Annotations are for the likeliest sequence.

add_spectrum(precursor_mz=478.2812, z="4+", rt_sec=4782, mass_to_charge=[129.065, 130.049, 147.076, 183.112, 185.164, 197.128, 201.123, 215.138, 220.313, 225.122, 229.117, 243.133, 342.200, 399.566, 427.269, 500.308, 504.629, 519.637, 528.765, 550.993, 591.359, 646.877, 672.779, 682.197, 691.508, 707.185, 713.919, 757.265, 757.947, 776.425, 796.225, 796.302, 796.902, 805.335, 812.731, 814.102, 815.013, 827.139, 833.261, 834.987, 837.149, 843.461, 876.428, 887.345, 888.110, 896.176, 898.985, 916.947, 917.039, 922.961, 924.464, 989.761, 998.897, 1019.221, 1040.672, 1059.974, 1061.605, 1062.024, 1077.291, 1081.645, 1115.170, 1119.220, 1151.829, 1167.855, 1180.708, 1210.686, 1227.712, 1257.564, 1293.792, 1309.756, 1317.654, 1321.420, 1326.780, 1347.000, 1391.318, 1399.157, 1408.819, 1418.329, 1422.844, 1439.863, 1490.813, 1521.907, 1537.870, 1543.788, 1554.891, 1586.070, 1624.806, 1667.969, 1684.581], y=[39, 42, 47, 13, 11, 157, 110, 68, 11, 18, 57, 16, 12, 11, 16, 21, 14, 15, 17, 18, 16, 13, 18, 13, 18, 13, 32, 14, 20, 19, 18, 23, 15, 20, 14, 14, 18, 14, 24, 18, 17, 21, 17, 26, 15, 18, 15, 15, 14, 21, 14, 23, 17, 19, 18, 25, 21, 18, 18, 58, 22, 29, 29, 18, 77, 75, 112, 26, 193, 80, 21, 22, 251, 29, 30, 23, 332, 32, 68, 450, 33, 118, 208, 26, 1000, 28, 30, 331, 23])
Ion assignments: 1554.891: y13; 1439.863: y12; 1667.969: y14; 1326.780: y11; 1537.870: y13-NH3; 1227.712: y10; 201.123: internal ID-CO; 1309.756: y11-NH3; 1210.686: y10-NH3; 215.138: a2; 1422.844: y12-NH3; 229.117: internal ID; 147.076: y1; 130.049: y1-NH3; 129.065: y1-H2O; 500.308: y8++; 225.122: b2-H2O; 243.133: b2; 342.200: internal IID
Likeliest peptide: EIIDLVLDRIRKLADQ
Match confidence: 50%
Competing matches: ELIDLVLDRIRKLADQ - 50%
The sequence fits with Ile and with Leu.
Measured neutral mass: 1909.096 Da

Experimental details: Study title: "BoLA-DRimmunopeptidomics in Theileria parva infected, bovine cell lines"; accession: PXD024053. Species of origin: Bos taurus. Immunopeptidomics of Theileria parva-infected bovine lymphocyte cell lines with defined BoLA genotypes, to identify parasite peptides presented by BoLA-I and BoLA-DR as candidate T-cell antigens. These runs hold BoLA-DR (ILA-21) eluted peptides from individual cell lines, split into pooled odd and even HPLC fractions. The analysis was done without digesting the sample with a protease.